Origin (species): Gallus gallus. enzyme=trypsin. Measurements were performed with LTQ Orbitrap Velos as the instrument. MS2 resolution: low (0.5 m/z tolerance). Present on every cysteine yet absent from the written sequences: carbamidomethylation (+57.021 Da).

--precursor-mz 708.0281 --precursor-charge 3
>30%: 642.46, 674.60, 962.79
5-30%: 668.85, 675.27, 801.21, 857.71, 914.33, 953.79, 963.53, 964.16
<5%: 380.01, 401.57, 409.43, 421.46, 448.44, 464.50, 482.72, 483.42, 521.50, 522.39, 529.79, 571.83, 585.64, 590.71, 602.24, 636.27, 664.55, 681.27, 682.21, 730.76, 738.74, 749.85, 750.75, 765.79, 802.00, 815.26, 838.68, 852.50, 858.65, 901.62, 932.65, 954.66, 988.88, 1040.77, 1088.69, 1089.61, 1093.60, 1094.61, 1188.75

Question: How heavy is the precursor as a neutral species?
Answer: In daltons, 2121.062, from (m/z − 1.00728) × 3.

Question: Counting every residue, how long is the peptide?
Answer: Peptide length = 18 residues.

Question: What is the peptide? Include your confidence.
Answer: TPPLITDYKEYHTDTTVK (firm, 99%)

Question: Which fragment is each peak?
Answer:
- 448.44: y4
- 642.46: y16(3+)
- 664.55: y6
- 674.60: y17(3+)
- 750.75: y12(2+)
- 801.21: y13(2+)
- 857.71: y14(2+)
- 901.62: b8
- 914.33: y15(2+)
- 953.79: y16-18(2+)
- 962.79: y16(2+)
- 988.88: b17(2+)
- 1093.60: y9
- 1094.61: y9 13C

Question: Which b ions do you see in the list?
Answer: b8 and b17.

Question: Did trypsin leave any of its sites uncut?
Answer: The chain stayed uncut after K9, which makes 1.